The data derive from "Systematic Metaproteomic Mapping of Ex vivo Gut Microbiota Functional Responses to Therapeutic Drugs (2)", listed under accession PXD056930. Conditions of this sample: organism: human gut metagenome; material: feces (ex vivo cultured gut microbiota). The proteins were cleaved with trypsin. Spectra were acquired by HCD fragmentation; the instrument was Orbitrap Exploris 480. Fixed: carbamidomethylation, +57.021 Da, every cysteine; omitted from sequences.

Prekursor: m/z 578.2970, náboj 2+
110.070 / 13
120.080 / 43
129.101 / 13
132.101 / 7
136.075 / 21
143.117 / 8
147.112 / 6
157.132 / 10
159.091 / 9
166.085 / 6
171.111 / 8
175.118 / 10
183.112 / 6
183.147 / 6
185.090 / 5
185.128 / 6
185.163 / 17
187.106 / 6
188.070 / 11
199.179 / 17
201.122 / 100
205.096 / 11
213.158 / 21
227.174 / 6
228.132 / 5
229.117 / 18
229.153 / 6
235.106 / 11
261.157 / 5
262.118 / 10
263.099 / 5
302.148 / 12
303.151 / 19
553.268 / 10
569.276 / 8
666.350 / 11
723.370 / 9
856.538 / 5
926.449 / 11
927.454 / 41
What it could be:
1. DISGLTHGIGW - 0.50
Peaks accounted for:
y(1): 205.096
y(2): 262.118
y(5): 569.276
y(9): 927.454
b(2): 229.117
a(2): 201.122
int GIG: 228.132
imm(H): 110.070
imm(W): 159.091